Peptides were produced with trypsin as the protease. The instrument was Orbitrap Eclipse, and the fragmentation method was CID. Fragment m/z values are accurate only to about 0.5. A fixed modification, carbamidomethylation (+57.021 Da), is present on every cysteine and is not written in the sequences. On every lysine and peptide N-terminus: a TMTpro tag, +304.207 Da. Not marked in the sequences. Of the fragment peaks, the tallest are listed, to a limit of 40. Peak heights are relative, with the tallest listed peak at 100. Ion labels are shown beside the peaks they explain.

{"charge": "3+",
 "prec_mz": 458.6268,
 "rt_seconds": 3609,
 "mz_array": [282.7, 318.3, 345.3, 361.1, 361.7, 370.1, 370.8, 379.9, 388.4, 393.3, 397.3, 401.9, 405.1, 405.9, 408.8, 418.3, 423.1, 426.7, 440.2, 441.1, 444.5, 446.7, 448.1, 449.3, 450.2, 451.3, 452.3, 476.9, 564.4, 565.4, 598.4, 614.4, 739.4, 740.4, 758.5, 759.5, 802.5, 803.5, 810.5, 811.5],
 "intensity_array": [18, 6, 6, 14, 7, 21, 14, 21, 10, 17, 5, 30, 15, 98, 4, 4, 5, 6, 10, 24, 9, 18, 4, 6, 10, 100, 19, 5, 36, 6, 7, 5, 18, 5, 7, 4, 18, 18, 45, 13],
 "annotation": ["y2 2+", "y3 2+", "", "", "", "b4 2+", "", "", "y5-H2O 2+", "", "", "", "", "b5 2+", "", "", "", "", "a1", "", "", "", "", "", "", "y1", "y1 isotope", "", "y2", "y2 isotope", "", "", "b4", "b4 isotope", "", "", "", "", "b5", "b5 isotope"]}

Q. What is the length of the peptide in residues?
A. Number of residues: 7.

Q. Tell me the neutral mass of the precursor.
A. 1372.859 Da [(m/z − 1.00728) × 3].

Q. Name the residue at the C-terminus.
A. Lysine, i.e. K.

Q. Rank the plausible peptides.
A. YLSAALK (highly likely, 95%)

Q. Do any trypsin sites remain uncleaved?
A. It has none.

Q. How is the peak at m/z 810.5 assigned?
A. m/z 810.5: b5, the first 5 residues (YLSAA), charge 1+.

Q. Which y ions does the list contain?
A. y1, y2 and y3.

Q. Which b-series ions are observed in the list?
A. b4 and b5.